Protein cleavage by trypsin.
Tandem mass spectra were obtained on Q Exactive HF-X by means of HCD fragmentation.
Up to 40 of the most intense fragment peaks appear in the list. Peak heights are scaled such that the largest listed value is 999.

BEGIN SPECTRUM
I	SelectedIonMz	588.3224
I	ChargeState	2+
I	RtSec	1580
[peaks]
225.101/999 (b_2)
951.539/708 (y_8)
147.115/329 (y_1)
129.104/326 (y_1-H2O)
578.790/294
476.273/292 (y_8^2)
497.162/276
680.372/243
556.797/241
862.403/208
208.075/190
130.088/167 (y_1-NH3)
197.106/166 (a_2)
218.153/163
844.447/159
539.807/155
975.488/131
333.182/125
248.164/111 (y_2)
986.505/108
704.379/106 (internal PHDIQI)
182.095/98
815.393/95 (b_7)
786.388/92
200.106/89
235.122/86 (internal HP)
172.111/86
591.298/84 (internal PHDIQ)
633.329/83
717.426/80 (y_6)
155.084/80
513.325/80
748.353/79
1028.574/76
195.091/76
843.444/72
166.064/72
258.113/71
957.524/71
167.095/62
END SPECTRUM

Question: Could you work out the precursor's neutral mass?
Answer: The calculation (m/z − 1.00728) × 2 returns 1174.630 Da.

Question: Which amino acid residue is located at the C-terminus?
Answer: Lysine (K)

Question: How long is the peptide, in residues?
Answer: 10 residues.

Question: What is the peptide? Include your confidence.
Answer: SHPHDIQITK
Chance of being right: 99%
Other contenders: none close